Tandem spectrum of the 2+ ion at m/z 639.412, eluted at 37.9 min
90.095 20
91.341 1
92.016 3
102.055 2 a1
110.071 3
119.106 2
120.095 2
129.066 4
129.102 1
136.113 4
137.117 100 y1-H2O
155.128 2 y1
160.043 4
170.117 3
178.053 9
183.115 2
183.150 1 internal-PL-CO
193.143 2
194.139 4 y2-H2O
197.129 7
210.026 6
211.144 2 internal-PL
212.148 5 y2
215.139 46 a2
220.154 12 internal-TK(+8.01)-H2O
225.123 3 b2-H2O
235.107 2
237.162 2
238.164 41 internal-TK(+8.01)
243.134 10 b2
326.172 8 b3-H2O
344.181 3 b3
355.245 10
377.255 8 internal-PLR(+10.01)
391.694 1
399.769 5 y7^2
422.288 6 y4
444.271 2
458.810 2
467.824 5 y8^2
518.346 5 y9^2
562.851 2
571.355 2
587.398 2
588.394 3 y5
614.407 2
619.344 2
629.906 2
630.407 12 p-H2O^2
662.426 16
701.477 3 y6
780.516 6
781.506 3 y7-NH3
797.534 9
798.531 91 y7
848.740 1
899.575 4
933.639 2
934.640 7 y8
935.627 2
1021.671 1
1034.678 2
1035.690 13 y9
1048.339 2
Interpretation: EITK(+8.01)PLR(+10.01)PLGK(+8.01)
ID confidence: 0.99
Elemental formula: C39[13C]18H102N8[15N]8O15
Intensity explained: 73%
Cleavages seen: 8 of 10
Protein match: Eukaryotic translation initiation factor 4 gamma 1 (EIF4G1, Q04637)
Residues: 1361-1371
Observed mass: 1276.809 Da
Order not shown by the fragments: E1-I2, P8-L9

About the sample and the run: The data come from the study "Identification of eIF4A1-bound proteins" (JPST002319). Organism: Homo sapiens. SILAC labelling (light naive, heavy SBP-eIF4A1); streptavidin pulldown from lysates; pulldowns pooled; LC-MS/MS on Q Exactive. Sample conditions: strain: HEK293; material: cells; extract: streptavidin pulldown; silac mix: light naive cells vs heavy SBP-tagged eIF4A1-expressing cells. enzyme=trypsin. Instrument for these spectra: Q Exactive.